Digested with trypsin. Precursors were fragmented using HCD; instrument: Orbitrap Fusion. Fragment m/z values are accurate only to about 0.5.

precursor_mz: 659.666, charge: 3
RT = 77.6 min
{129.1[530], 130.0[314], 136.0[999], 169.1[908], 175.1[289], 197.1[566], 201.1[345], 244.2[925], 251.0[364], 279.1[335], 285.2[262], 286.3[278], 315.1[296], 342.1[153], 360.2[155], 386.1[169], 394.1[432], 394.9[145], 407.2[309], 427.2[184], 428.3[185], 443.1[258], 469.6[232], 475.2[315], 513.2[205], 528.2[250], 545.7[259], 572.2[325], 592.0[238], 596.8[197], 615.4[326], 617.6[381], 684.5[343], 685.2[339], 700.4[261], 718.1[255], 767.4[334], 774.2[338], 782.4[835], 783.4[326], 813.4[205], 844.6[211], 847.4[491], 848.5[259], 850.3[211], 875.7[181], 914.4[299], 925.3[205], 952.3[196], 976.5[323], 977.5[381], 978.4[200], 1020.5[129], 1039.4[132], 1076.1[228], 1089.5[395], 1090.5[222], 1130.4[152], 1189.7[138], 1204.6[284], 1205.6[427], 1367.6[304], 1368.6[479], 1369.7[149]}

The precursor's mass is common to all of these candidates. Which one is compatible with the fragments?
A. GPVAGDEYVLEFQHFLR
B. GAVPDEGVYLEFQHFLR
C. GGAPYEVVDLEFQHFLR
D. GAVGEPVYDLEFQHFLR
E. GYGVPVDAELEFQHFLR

D, which is GAVGEPVYDLEFQHFLR.

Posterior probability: 0.99
Annotation:
129.1	b2
136.0	immonium Y
175.1	y1
285.2	b4
545.7	y8²⁺
572.2	y4
684.5	y10²⁺
700.4	y5
782.4	y12²⁺
847.4	y6
848.5	y6 M+1
875.7	y14²⁺
925.3	y15²⁺
976.5	y7
1089.5	y8
1090.5	y8 M+1
1130.4	b11
1204.6	y9
1367.6	y10